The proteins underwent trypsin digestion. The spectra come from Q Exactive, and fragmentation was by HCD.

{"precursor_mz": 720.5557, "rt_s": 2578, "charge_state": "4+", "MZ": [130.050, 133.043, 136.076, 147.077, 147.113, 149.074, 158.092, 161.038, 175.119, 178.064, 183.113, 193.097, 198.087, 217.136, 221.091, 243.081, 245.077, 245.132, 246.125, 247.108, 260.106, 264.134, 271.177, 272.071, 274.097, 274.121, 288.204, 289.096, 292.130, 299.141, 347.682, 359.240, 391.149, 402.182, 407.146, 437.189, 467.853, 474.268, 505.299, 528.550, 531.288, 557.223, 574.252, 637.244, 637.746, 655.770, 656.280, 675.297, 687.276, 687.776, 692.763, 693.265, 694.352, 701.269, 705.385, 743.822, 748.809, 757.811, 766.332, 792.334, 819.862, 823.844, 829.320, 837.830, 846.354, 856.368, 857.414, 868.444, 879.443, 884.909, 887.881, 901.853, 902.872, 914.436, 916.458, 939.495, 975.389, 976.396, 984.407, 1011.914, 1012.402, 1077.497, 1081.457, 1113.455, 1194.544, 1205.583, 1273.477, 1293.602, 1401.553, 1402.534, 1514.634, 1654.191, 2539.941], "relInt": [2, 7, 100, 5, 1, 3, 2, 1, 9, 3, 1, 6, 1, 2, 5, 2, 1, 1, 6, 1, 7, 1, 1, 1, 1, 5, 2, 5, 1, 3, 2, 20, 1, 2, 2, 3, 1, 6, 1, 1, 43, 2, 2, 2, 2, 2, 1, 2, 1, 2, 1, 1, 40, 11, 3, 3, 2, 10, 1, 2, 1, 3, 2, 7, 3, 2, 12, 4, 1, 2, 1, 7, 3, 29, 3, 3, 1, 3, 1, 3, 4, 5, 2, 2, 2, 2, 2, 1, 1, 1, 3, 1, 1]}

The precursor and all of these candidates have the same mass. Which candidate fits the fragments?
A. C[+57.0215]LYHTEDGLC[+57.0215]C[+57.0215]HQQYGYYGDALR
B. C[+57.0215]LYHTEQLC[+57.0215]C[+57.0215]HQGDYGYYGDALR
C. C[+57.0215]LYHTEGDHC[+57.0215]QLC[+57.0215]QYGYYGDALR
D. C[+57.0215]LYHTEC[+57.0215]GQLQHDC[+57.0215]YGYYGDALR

It's C: C[+57.0215]LYHTEGDHC[+57.0215]QLC[+57.0215]QYGYYGDALR. Looking at matched b and y ions, we get 18 for A, 16 for B, 27 for C and 16 for D.

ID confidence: 0.99
Ion assignments: 133.04 -> a1+, 136.08 -> imm Y, 158.09 -> y1-NH3+, 175.12 -> y1+, 193.10 -> internal YG-CO, 221.09 -> internal YG, 246.13 -> a2+, 264.13 -> internal QY-CO, 271.18 -> y2-NH3+, 274.12 -> b2+, 288.20 -> y2+, 289.10 -> internal C[+57.0215]Q, 292.13 -> internal QY, 347.68 -> y6++, 359.24 -> y3+, 402.18 -> internal C[+57.0215]QL, 437.19 -> b3+, 467.85 -> b11+++, 474.27 -> y4+, 531.29 -> y5+, 557.22 -> b9++, 574.25 -> b4+, 637.24 -> b10++, 637.75 -> b10++ isotope, 675.30 -> b5+, 692.76 -> b11-NH3++, 693.27 -> b11-NH3++ isotope, 694.35 -> y6+, 701.27 -> b11++, 748.81 -> b12-H2O++, 757.81 -> b12++, 829.32 -> b13-NH3++, 837.83 -> b13++, 857.41 -> y7+, 901.85 -> b14++, 914.44 -> y8+, 976.40 -> b8+, 1011.91 -> b16++, 1077.50 -> y9+, 1113.46 -> b9+, 1273.48 -> b10+, 1401.55 -> b11+, 1514.63 -> b12+